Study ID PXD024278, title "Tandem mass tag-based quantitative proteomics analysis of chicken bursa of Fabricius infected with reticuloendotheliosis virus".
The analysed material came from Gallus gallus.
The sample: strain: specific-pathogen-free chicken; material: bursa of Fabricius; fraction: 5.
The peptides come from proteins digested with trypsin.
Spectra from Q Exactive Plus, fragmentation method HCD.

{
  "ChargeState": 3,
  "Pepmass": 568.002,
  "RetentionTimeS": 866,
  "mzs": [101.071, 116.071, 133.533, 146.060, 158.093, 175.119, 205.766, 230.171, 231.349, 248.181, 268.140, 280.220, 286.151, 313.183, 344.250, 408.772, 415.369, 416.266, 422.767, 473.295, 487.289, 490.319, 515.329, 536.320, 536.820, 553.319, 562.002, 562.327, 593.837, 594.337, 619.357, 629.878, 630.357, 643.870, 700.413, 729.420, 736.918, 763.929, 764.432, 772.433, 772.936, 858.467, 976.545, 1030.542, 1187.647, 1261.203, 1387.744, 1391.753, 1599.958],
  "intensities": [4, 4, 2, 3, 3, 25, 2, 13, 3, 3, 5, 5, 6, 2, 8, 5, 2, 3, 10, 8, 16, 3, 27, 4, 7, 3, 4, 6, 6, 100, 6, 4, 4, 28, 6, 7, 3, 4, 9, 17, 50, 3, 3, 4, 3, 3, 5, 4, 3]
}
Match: (+229.16)-K(+229.16)QEEVDVIQR
Match probability: 0.99
Also possible: nothing close
Explained intensity: 59%; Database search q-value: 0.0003; Order not fixed by the main ion series: K1-E3
Fragment annotation:
ion	m/z
imm(Q)	101.071
y1-NH3	158.093
y1	175.119
tag ion	230.171
y2-NH3	286.151
y3	416.266
b3++	422.767
b4++	487.289
y4	515.329
b5++	536.820
p-H2O+++	562.002
p-NH3+++	562.327
b6++	594.337
y5	630.357
b7++	643.870
b8++	700.413
y6	729.420
y7	858.467